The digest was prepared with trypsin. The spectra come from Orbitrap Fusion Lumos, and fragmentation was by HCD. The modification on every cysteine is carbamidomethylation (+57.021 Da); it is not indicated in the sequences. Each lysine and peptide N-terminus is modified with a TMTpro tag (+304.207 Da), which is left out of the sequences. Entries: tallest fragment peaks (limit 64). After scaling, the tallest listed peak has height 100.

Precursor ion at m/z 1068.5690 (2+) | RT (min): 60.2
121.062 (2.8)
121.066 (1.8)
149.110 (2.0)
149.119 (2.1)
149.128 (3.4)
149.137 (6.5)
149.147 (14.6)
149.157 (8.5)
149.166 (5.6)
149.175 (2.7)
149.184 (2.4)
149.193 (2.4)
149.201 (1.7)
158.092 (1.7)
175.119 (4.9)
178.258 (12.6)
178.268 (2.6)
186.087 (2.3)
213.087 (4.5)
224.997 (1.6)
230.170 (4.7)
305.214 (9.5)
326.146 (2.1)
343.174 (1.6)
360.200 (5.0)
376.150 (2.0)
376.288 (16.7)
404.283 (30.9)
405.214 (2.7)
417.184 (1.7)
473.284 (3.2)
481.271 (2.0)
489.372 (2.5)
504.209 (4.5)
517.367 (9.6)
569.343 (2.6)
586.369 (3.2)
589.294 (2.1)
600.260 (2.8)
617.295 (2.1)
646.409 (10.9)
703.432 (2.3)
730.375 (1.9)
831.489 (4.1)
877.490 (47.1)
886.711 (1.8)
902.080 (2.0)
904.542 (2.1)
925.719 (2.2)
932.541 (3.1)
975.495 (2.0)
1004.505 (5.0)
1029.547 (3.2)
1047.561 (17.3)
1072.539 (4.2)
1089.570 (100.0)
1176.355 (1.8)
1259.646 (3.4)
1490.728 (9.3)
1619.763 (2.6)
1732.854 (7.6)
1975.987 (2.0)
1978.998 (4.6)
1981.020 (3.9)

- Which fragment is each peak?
  175.119: y1 +R
360.200: y3 +GQ
473.284: y4 +L
586.369: y5 +L
877.490: y7 +YQ
1089.570: y9 +PD
1490.728: y13
1619.763: y14 +E
1732.854: y15 +I
404.283: b1 +V
517.367: b2 +I
646.409: b3 +E
703.432: b4 +G
831.489: b5 +Q
932.541: b6 +T
1047.561: b7 +D
1259.646: b9 +PD
158.092: y1-NH3
343.174: y3-NH3
569.343: y5-NH3
975.495: y8-NH3
1072.539: y9-NH3
1029.547: b7-H2O
376.288: a1
489.372: a2
904.542: a6
186.087: GQ internal
213.087: DP internal
376.150: PDY internal
405.214: YQL internal
504.209: PDYQ internal
617.295: PDYQL internal
730.375: PDYQLL internal
305.214: cleaved tag

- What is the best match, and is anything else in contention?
  VIEGQTDPDYQLLGQR
Chance of being right: 99%
Alternative assignments: none

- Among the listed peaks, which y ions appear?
  y1, y3, y4, y5, y7, y9, y13, y14 and y15.

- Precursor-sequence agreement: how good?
  Taking 1068.5664 as the calculated m/z, the error equals +2.4 ppm.